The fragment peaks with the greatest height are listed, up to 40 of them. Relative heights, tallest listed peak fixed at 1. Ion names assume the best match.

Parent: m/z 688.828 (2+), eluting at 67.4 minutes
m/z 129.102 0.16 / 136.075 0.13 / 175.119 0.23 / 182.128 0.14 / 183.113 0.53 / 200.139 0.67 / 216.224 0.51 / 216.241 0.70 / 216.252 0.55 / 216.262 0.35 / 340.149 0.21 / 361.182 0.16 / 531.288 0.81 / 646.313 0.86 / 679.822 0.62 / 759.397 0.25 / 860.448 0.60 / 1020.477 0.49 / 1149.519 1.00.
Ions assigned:
ion	m/z
y1 +R	175.119
y3 +GE	361.182
y5 +GL	531.288
y6 +N[Deamidated]	646.313
y7 +I	759.397
y8 +T	860.448
y9 +C[Carbamidomethyl]	1020.477
y10 +E	1149.519
b3-NH3	340.149
a2	200.139
precursor-H2O++	679.822
Peptide candidates:
1) QVEC[Carbamidomethyl]TIN[Deamidated]GLGER - near certain
Molecular formula: C55H93N17O22S
Monoisotopic mass: 1375.6402 Da
Explained intensity: 66%
Bond coverage: 8 of 11
Protein match: 2-isopropylmalate synthase (leuA, B9L7G8)
Neutral mass: 1375.641 Da

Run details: This one is from Nautilia sp. PV-1. The sample: strain: PV-1; material: cells; genome: NZ_CP026530. The protease used was trypsin. The spectra were recorded on Q Exactive HF.